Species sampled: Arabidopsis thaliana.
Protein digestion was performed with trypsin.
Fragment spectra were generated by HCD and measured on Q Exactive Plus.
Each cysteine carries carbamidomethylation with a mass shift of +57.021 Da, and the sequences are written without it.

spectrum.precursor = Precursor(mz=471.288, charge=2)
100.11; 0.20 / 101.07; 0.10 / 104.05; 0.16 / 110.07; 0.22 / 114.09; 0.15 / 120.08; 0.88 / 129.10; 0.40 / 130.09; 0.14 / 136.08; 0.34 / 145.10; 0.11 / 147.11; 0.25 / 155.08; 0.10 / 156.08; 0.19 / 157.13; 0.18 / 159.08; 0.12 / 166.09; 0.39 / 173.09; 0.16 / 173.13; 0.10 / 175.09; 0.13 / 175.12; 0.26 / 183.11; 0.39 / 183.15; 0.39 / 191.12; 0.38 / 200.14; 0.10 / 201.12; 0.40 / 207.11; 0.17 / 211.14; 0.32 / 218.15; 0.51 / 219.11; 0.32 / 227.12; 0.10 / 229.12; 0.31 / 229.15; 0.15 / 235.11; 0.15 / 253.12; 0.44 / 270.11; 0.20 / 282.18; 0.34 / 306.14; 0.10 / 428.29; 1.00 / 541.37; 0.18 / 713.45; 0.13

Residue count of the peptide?
It has 9 residues.

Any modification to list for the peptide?
Modifications to report: none.

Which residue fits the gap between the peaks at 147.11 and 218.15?
The gap equals 71.04 and corresponds to alanine (A), which has a residue mass of 71.04.

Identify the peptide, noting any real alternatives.
1) LDTALPIAK, 0.99

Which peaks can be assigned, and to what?
428.29 (y4) | 218.15 (y2) | 201.12 (a2) | 129.10 (y1-H2O) | 282.18 (ALP internal) | 229.12 (b2) | 147.11 (y1) | 541.37 (y5) | 130.09 (y1-NH3) | 713.45 (y7) | 200.14 (y2-H2O)

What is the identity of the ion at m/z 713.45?
The signal at m/z 713.45 corresponds to y7, namely the last 7 residues (TALPIAK), charge 1+.

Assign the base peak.
m/z 428.29 is assigned as y4, that is, the last 4 residues (PIAK), charge 1+.